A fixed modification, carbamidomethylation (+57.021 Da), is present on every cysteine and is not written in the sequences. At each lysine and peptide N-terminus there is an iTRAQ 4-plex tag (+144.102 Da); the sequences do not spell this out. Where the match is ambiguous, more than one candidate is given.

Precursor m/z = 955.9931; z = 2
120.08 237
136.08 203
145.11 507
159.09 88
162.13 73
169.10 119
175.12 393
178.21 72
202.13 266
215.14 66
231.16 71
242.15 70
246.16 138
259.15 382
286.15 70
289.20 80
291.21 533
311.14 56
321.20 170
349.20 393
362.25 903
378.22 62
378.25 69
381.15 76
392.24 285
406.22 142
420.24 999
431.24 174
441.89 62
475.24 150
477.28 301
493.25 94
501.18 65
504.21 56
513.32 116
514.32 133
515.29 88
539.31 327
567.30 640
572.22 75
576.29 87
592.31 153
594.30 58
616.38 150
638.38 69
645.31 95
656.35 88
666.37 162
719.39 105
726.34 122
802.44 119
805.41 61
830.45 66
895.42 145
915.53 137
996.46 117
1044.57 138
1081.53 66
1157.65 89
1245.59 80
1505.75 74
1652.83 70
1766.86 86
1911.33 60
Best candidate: NFSTCLELGESLLQR
Conf.: firm, 99%
Molecular formula: C79[13C]3H135N22[15N]O27S
Calculated mass: 1909.9689 Da
Intensity explained: 29%
Cleavages seen: 10 of 14
Source protein: Spectrin beta chain, erythrocytic (Sptb, P15508)
Precursor neutral mass: 1909.972 Da
Fragment matches: 145.11 is tag ion, 175.12 is y1, 259.15 is b1, 120.08 is immonium F, 616.38 is y5, 475.24 is b3-H2O, 406.22 is b2, 1044.57 is y9, 915.53 is y8, 802.44 is y7, 996.46 is b7, 493.25 is b3, 1157.65 is y10, 576.29 is b4-H2O, 1505.75 is y13, 231.16 is a1, 286.15 is y2-NH3, 1652.83 is y14, 378.22 is a2, 594.30 is b4, 504.21 is int(TCLE)

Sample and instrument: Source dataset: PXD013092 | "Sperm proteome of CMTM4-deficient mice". Source organism: Mus musculus. Conditions of this sample: material: sperm; itraq mix: Cmtm4 knockout and wild type. Proteins were subjected to digestion with trypsin. These spectra were measured on Q Exactive.